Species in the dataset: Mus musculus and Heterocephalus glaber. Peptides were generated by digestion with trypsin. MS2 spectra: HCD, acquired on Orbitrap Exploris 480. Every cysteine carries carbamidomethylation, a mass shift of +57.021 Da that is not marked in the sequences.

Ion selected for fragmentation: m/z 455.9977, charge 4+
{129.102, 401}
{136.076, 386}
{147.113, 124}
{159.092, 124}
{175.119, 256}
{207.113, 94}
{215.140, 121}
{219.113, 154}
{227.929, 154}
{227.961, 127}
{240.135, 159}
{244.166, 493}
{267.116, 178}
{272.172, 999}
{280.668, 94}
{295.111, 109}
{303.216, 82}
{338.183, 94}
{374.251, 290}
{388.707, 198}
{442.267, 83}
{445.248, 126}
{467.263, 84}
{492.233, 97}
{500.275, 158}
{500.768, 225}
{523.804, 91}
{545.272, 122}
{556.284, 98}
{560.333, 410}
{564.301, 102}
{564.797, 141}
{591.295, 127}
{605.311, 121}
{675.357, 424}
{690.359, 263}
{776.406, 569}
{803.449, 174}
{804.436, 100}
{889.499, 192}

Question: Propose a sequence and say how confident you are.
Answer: IEKAYAQQLTDWAKR (prob. 0.99)

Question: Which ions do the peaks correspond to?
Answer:
imm. Y	136.08
imm. W	159.09
y1	175.12
a2	215.14
y4++	280.67
y2	303.22
y5++	338.18
y3	374.25
y6++	388.71
b4	442.27
y7++	445.25
y8-H2O++	500.28
y8-NH3++	500.77
y4	560.33
y9-H2O++	564.30
y5	675.36
y11++	690.36
y6	776.41
b7	804.44
y7	889.50

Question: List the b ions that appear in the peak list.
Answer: b4 and b7.

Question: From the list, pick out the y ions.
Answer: y1, y2, y3, y4, y5, y6, y7 and y11.